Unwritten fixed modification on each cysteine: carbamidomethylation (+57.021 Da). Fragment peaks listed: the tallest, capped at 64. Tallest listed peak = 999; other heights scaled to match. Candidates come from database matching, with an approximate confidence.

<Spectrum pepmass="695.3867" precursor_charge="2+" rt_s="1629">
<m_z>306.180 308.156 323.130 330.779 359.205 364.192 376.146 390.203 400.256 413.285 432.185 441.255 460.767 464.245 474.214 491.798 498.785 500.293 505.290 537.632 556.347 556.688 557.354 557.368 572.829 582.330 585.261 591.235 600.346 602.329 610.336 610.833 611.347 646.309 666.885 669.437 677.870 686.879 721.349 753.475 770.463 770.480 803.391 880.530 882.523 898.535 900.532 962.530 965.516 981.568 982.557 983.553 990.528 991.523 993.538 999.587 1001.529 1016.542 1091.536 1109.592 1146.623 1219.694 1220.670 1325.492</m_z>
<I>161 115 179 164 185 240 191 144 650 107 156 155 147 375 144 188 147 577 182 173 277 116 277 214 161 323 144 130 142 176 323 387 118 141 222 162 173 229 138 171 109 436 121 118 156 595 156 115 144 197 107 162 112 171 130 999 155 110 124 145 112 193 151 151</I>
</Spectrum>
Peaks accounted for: 400.256 y4, 441.255 y8-NH3++, 500.293 y9++, 556.347 y5, 572.829 y10-H2O++, 610.336 y11++, 610.833 y11++ M+1, 666.885 y12++, 669.437 y6, 686.879 precursor-NH3++, 721.349 b7, 753.475 y7-NH3, 770.480 y7, 880.530 y8-H2O, 898.535 y8, 962.530 a9, 981.568 y9-H2O, 982.557 y9-NH3, 990.528 b9, 999.587 y9, 1219.694 y11
Candidate: GLGYTQTLRPGVK
Reliability: high, 99%
Runners-up: n/a
Chemical formula: C62H104N18O18 | Theoretical neutral mass: 1388.7776 Da | Error: -13.5 ppm | Matched intensity: 47% | Cleavages seen: 8 of 12 | Precursor neutral mass: 1388.759 Da | Specificity: one end was not made by the enzyme

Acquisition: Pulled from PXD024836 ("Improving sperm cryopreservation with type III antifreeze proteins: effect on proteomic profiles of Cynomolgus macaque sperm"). Sample conditions: organism: Macaca fascicularis; material: sperm. The digestion used trypsin. MS/MS acquired on timsTOF Pro.